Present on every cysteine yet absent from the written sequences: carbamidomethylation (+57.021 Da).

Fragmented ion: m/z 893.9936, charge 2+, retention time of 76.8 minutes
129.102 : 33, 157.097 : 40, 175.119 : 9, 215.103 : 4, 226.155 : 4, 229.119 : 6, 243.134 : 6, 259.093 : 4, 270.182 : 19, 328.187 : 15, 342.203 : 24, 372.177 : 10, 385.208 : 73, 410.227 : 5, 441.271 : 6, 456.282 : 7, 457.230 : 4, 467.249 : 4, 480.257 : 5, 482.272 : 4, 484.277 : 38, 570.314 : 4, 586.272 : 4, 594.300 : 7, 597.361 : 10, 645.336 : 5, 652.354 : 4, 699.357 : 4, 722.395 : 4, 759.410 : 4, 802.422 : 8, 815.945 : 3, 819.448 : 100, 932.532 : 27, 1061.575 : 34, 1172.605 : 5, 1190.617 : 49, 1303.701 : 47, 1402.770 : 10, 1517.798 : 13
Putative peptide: [+43.0058]-ILDVLEEIPKNAAYR, probability 99%
Mods: carbamylation on the N-terminus | Formula: C80H131N21O25 | Precursor mass error: +5.7 ppm | Cleavages seen: 12 of 14 | From protein: NADH dehydrogenase [ubiquinone] 1 alpha subcomplex subunit 5 (NDUFA5, Q16718) | Protein positions: 31-45 | Organism: Homo sapiens
Interpreted peaks: 175.119: y1, 480.257: y4, 594.300: y5, 722.395: y6, 819.448: y7, 410.227: y7(2+), 932.532: y8, 1061.575: y9, 1190.617: y10, 1303.701: y11, 652.354: y11(2+), 1402.770: y12, 1517.798: y13, 815.945: y14(2+), 157.097: b1, 270.182: b2, 385.208: b3, 484.277: b4, 597.361: b5, 802.422: y7-17, 1172.605: y10-18, 129.102: a1, 456.282: a4, 215.103: internal DV, 226.155: internal PK, 229.119: internal LD, 243.134: internal LE, 259.093: internal EE, 328.187: internal LDV, 342.203: internal VLE, 372.177: internal LEE, 441.271: internal LDVL, 457.230: internal DVLE, 482.272: internal PKNAA, 645.336: internal PKNAAY

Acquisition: Sample organism: Homo sapiens. Sample conditions: clinical group: histologically normal; time: adult; material: natural killer cells; extract: basic reversed-phase peptide fractionation; method: basic reversed-phase fractionation, LTQ Orbitrap Elite; fraction: 27. Enzyme used for proteolysis: trypsin. Note that fragmentation was by HCD.